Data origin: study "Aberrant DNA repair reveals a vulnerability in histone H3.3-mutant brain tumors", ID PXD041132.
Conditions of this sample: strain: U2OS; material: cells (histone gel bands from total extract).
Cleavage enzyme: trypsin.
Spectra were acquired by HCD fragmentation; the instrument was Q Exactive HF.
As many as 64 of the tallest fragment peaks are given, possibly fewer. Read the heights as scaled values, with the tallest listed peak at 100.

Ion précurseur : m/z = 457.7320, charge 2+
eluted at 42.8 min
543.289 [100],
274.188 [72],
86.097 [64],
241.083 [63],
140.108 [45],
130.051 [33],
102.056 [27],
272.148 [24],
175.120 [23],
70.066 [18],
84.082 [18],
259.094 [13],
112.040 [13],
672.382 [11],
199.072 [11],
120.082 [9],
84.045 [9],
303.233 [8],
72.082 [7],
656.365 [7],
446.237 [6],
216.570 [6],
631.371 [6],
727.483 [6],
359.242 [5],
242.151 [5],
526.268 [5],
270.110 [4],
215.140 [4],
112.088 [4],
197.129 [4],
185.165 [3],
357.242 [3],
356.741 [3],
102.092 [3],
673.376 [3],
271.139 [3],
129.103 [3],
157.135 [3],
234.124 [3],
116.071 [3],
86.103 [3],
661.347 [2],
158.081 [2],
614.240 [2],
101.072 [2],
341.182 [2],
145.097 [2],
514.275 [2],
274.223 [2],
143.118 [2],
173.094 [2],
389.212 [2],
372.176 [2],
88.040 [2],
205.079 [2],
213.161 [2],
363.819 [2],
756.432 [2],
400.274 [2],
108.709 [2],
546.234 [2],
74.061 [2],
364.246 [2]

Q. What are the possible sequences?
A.
* (+42.01)-SELPGDVR - 99%

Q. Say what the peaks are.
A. imm P at 70.066 | imm V at 72.082 | imm E-H2O at 84.045 | imm L/I at 86.097 | imm D at 88.040 | a1 at 102.056 | imm R-NH3 at 112.088 | b1 at 130.051 | y1 at 175.120 | b2-H2O at 241.083 | b2 at 259.094 | PGD internal at 270.110 | y5^2 at 272.148 | y2 at 274.188 | b3 at 372.176 | y3 at 389.212 | y4 at 446.237 | y5-NH3 at 526.268 | y5 at 543.289 | y6 at 656.365

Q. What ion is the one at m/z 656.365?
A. Peak at m/z 656.365, assigned y6: the last 6 residues (LPGDVR), charge 1+.